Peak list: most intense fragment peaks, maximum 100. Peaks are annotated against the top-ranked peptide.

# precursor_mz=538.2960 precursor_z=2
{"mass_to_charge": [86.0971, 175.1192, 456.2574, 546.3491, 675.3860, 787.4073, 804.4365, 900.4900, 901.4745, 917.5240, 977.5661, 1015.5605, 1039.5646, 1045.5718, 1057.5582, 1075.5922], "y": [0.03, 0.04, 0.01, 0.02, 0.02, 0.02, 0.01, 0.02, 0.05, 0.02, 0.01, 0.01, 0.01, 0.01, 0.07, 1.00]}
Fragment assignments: [(175.1192, "y1 +R"), (546.3491, "y4 +SRK"), (675.3860, "y5 +E"), (804.4365, "y6 +E"), (917.5240, "y7 +I"), (901.4745, "b8"), (787.4073, "y6-NH3"), (900.4900, "y7-NH3"), (1075.5922, "precursor"), (86.0971, "imm L/I")]
Candidate: SAIEESRKR (0.99)
Chemical formula: C43H78N16O16 | Protein: Nuclear pore complex protein Nup93 (NUP93, Q8N1F7) | Species: Homo sapiens | Measured neutral mass: 1074.577 Da | Order not shown by the fragments: S1-A2, S6-K8

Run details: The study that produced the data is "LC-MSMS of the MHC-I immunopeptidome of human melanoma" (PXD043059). The material is from Homo sapiens. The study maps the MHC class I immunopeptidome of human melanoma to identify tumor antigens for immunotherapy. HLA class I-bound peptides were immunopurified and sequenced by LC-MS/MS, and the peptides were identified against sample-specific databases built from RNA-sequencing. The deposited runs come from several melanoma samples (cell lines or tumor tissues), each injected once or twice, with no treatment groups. Conditions of this sample: extract: MHC class I immunoprecipitated peptides. No protease digestion was performed before the peptides were measured. Data were collected on orbitrap.